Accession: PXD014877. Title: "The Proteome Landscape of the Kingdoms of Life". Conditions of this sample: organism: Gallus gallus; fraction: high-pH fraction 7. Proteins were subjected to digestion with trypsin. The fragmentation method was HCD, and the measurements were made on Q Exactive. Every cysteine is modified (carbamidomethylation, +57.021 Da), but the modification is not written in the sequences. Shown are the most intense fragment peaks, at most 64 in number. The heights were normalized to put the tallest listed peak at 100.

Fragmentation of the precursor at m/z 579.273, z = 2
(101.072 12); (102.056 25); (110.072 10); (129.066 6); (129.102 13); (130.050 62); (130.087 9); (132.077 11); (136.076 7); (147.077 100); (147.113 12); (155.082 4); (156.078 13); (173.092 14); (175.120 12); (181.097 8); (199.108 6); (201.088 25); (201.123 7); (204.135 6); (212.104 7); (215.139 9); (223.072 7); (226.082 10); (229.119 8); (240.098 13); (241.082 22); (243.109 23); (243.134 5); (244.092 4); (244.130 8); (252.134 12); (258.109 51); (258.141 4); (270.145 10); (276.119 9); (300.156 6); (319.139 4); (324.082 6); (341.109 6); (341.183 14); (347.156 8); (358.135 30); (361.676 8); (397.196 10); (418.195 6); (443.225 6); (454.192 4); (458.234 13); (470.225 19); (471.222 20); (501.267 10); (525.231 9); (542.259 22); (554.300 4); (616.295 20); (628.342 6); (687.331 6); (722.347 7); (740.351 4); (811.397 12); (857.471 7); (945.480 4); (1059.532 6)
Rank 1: NQDLAPTAAEQ
Match confidence: 0.99
PTMs: none
Formula: C47H76N14O20
Calculated monoisotopic mass: 1156.5360 Da
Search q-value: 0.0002
Source protein: Interleukin enhancer binding factor 2 (ILF2, A0A8V1A7Y0)
Location: 158-168
Observed mass: 1156.531 Da
Termini: one end was not made by the enzyme
Peak identities: [(101.072, "imm. Q"), (102.056, "imm. E"), (129.066, "y1-H2O"), (130.050, "y1-NH3"), (147.077, "y1"), (155.082, "internal TA-H2O"), (173.092, "internal TA"), (181.097, "internal PT-H2O"), (199.108, "internal PT"), (201.088, "internal AE"), (201.123, "internal DL-CO"), (226.082, "b2-NH3"), (229.119, "internal DL"), (243.109, "b2"), (244.092, "internal QD"), (244.130, "internal TAA"), (252.134, "internal APT-H2O"), (258.109, "y2-H2O"), (270.145, "internal APT"), (276.119, "y2"), (300.156, "internal DLA"), (341.109, "b3-NH3"), (341.183, "internal APTA"), (347.156, "y3"), (358.135, "b3"), (418.195, "y4"), (443.225, "a4"), (454.192, "b4-NH3"), (470.225, "internal PTAAE"), (471.222, "b4"), (525.231, "b5-NH3"), (542.259, "b5"), (616.295, "y6"), (687.331, "y7"), (722.347, "b7-H2O"), (740.351, "b7"), (811.397, "b8")]